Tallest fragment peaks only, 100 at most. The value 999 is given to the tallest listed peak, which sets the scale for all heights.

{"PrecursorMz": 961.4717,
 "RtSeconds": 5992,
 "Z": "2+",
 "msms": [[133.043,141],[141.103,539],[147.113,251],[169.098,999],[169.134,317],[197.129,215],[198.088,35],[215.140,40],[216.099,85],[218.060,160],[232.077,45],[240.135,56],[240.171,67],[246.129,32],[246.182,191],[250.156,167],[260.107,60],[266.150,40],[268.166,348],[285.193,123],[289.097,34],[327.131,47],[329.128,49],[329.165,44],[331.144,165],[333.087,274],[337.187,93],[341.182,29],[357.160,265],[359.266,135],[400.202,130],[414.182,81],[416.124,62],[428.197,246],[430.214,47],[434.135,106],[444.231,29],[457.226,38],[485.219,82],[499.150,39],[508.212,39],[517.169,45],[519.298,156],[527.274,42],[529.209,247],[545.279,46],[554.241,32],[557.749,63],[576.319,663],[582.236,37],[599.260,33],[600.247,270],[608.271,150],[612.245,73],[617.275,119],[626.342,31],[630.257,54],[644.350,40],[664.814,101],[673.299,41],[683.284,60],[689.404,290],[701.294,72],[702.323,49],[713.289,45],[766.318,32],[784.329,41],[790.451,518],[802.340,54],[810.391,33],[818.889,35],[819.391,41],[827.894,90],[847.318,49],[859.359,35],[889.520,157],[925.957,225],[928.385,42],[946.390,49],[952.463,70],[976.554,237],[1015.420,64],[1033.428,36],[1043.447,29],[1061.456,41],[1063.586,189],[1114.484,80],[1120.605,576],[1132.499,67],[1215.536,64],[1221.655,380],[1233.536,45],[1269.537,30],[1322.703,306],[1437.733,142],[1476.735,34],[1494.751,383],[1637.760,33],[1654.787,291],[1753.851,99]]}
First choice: APVC[Carbamidomethyl]GDTTGSSVTLGC[Carbamidomethyl]LVK
Certainty: firm
Intensity explained: 85%
Bond coverage: 18 of 18
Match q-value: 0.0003
Termini: one end was not made by the enzyme
Fragment ions: {"imm C(cam)": 133.043, "a2": 141.103, "y1": 147.113, "b2": 169.098, "int PV-CO": 169.134, "int PV": 197.129, "int TL": 215.140, "int C[Carbamidomethyl]G": 218.060, "a3": 240.171, "y2": 246.182, "b3-H2O": 250.156, "int VC[Carbamidomethyl]": 260.107, "b3": 268.166, "int LGC[Carbamidomethyl]": 331.144, "int C[Carbamidomethyl]GD": 333.087, "int PVC[Carbamidomethyl]": 357.160, "y3": 359.266, "a4": 400.202, "int PVC[Carbamidomethyl]G": 414.182, "b4": 428.197, "int GC[Carbamidomethyl]LV": 430.214, "int C[Carbamidomethyl]GDT": 434.135, "int LGC[Carbamidomethyl]L": 444.231, "a5": 457.226, "b5": 485.219, "y4": 519.298, "int PVC[Carbamidomethyl]GD": 529.209, "y5": 576.319, "b6-H2O": 582.236, "b6": 600.247, "int PVC[Carbamidomethyl]GDT": 630.257, "a7": 673.299, "b7-H2O": 683.284, "y6": 689.404, "b7": 701.294, "b8-H2O": 784.329, "y7": 790.451, "b8": 802.340, "y16-H2O++": 818.889, "y16-H2O++ isotope": 819.391, "y16++": 827.894, "b9": 859.359, "y8": 889.520, "y18++": 925.957, "b10-H2O": 928.385, "b10": 946.390, "precursor-H2O++": 952.463, "y9": 976.554, "b11-H2O": 1015.420, "b11": 1033.428, "y10": 1063.586, "b12-H2O": 1114.484, "y11": 1120.605, "b12": 1132.499, "b13-H2O": 1215.536, "y12": 1221.655, "b13": 1233.536, "y13": 1322.703, "y14": 1437.733, "y15-H2O": 1476.735, "y15": 1494.751, "y16-NH3": 1637.760, "y16": 1654.787, "y17": 1753.851}

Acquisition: Protease: trypsin. Instrument and fragmentation method: Q Exactive HF, HCD.